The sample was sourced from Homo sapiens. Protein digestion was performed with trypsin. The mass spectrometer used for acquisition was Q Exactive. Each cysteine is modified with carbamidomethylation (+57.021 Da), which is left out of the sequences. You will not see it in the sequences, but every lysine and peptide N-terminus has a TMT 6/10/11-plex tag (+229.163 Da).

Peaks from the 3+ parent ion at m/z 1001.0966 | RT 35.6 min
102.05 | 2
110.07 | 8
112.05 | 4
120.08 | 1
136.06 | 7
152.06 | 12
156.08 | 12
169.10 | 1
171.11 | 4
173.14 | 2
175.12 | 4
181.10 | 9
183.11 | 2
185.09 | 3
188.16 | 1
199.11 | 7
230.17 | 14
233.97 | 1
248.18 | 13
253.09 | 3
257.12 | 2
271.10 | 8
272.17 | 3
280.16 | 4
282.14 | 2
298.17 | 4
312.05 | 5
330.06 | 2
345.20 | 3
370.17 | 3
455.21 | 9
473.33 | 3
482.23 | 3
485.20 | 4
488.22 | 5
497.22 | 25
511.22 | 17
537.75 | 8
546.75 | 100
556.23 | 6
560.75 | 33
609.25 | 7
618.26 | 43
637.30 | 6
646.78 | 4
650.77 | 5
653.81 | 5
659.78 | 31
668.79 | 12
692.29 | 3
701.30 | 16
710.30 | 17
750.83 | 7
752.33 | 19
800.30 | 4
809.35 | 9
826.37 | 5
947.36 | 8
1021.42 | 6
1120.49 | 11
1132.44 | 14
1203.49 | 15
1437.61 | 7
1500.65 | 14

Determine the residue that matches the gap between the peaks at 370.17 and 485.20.
Observed difference: 115.03. Matching residue: aspartate (D). Residue mass: 115.03.

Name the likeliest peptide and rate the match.
DYEDGM(+15.99)EVDTTPTVAGQFEDADVDH (very strong, 99%)

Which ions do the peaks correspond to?
102.05: immonium E | 110.07: immonium H | 120.08: immonium F | 156.08: y1 | 230.17: intact tag | 253.09: y2-H2O | 257.12: internal AGQ | 271.10: y2 | 280.16: internal PTV-H2O | 298.17: internal PTV | 345.20: b1 | 370.17: y3 | 485.20: y4 | 556.23: y5 | 637.30: b3 | 750.83: y14^2 | 752.33: b4 | 800.30: y7 | 809.35: b5 | 947.36: y8 | 1120.49: b8-CH4SO | 1132.44: y10 | 1203.49: y11 | 1437.61: b11-CH4SO | 1500.65: y14